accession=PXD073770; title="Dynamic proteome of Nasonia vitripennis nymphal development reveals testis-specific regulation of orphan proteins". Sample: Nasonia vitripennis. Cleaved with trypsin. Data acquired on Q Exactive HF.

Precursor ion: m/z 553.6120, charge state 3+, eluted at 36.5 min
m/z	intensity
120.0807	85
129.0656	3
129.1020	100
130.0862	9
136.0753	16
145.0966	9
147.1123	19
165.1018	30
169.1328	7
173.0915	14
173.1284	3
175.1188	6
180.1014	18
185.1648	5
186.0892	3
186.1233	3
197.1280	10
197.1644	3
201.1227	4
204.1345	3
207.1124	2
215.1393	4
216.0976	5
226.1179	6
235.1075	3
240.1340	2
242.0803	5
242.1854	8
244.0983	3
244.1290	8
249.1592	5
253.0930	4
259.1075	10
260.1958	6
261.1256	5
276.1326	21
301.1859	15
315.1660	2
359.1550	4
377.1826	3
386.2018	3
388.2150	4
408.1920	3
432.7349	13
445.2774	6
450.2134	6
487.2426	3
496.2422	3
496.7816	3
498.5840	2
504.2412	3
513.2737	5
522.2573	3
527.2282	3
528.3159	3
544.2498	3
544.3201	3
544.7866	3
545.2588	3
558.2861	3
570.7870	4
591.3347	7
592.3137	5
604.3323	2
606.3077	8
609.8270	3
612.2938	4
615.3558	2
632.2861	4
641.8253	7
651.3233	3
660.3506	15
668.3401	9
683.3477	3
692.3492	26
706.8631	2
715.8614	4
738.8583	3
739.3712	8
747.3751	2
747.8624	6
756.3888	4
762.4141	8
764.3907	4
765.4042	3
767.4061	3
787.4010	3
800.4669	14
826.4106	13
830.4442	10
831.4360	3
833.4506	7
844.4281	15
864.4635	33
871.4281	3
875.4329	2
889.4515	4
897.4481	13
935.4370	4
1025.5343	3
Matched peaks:
147.1123: y1 +K
260.1958: y2 +L
445.2774: y4 +GQ
592.3137: y5 +M[Oxidation]
739.3712: y6 +F
826.4106: y7 +S
897.4481: y8 +A
1025.5343: y9 +K
513.2737: y9^2+
570.7870: y10^2+ +D
606.3077: y11^2+ +A
641.8253: y12^2+ +A
692.3492: y13^2+ +T
756.3888: y14^2+ +Q
276.1326: b2 +FQ
377.1826: b3 +T
129.1020: y1-H2O
130.0862: y1-NH3
242.1854: y2-H2O
528.3159: y5-CH4SO
762.4141: y7-CH4SO
833.4506: y8-CH4SO
609.8270: y12-CH4SO^2+
660.3506: y13-CH4SO^2+
683.3477: y13-H2O^2+
747.3751: y14-H2O^2+
259.1075: b2-NH3
747.8624: b14-H2O^2+
226.1179: int TAA-H2O
244.1290: int TAA
315.1660: int ADK
359.1550: int TAAD
386.2018: int AADK
120.0807: imm. F
Top hit: FQTAADKASFM[Oxidation]GQLK [almost certain, 99%]
Modified residues: oxidation on M11; Molecular formula: C73H115N19O23S; Error: +0.5 ppm; Matched intensity: 53%; Backbone bonds with an ion: 13 of 14; Observed mass: 1657.814 Da